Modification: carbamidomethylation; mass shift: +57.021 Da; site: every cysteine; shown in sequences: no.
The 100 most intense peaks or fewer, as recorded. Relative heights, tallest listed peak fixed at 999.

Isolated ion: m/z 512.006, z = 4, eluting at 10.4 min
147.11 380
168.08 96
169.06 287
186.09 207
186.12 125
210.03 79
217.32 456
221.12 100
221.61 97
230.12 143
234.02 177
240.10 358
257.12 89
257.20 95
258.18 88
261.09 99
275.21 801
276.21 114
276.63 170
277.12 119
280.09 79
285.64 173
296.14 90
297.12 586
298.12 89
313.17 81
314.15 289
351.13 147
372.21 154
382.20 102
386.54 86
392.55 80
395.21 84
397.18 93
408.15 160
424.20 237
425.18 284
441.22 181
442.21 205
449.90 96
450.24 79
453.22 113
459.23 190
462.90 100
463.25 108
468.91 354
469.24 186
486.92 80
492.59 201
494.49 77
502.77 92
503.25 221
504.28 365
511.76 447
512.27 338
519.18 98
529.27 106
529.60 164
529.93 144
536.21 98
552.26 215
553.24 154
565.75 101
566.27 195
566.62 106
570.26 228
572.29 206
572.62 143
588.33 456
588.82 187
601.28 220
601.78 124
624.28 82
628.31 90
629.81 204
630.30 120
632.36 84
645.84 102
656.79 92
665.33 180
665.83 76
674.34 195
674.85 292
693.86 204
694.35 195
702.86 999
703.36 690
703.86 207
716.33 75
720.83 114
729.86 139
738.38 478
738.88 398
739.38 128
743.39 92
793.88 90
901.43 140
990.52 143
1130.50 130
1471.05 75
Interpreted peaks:
147.11 y1 +K
275.21 y2 +K
504.28 y5 +GGD
632.36 y6 +K
990.52 y9 +TEQ
588.33 y11²⁺ +GK
392.55 y11³⁺
645.84 y12²⁺ +D
674.34 y13²⁺ +G
449.90 y13³⁺
702.86 y14²⁺ +G
468.91 y14³⁺
738.38 y15²⁺ +A
492.59 y15³⁺
186.09 b2 +QG
314.15 b3 +Q
442.21 b4 +Q
570.26 b5 +Q
257.20 y2-H2O
258.18 y2-NH3
743.39 y7-NH3
372.21 y7-NH3²⁺
665.33 y13-H2O²⁺
693.86 y14-H2O²⁺
694.35 y14-NH3²⁺
729.86 y15-NH3²⁺
793.88 y16-NH3²⁺
168.08 b2-H2O
169.06 b2-NH3
296.14 b3-H2O
297.12 b3-NH3
424.20 b4-H2O
425.18 b4-NH3
552.26 b5-H2O
553.24 b5-NH3
624.28 b6-NH3
186.12 internal GK
257.12 internal QQ
276.21 y2 iso1
298.12 b3-NH3 iso1
450.24 y13³⁺ iso1
469.24 y14³⁺ iso1
588.82 y11²⁺ iso1
674.85 y13²⁺ iso1
703.36 y14²⁺ iso1
703.86 y14²⁺ iso2
738.88 y15²⁺ iso1
739.38 y15²⁺ iso2
Proposed sequence: QGQQQAGGDGKTEQKGGDKK
ID confidence: 0.99
Next best: none in contention
Modified residues: none
Molecular formula: C81H137N29O33
Monoisotopic mass: 2043.9934 Da
Explained intensity: 60%
Backbone bonds with an ion: 13 of 19
Protein match: Isoform 2 of Heterogeneous nuclear ribonucleoprotein U (HNRNPU, Q00839-2)
Order not shown by the fragments: Q1-G2, G10-K11, T12-Q14, G16-D18

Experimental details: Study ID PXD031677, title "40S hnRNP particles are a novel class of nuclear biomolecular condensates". Species of origin: Homo sapiens. Digest: trypsin.